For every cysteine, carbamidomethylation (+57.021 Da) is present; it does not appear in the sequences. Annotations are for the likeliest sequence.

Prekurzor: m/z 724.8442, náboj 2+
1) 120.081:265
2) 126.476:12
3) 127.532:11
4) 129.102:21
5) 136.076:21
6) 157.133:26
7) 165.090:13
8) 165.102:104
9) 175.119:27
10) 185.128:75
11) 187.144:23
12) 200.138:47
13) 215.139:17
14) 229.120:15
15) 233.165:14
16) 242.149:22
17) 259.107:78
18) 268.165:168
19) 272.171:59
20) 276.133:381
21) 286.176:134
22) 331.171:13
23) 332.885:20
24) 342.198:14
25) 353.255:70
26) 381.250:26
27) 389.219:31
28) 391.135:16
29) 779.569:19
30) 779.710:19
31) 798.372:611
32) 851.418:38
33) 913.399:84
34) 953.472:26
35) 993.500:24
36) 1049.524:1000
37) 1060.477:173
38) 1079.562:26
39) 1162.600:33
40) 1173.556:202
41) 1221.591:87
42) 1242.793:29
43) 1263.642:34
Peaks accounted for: {"175.119": "y1 +R", "272.171": "y2 +P", "798.372": "y7", "913.399": "y8 +D", "1060.477": "y9 +F", "1173.556": "y10 +I", "276.133": "b2 +FQ", "389.219": "b3 +I", "259.107": "b2-NH3", "242.149": "int. QI", "120.081": "imm(F)"}
Proposed sequence: FQIFDPNGEEPR - 99%
PTMs: none
Molecular formula: C65H93N17O21
Monoisotopic mass: 1447.6732 Da
Precursor error: +0.5 ppm
Intensity explained: 47%
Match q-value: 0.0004
Protein: E1 ubiquitin-activating enzyme (GSPATT00021971001, A0E0I6)
Protein positions: 166-177
Taxon: Paramecium tetraurelia
Neutral mass: 1447.674 Da
Residues the ladder does not order: F1-Q2, P6-E10

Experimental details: The sample was taken from Paramecium tetraurelia. The enzyme used for digestion was trypsin. Acquisition instrument: timsTOF Pro 2.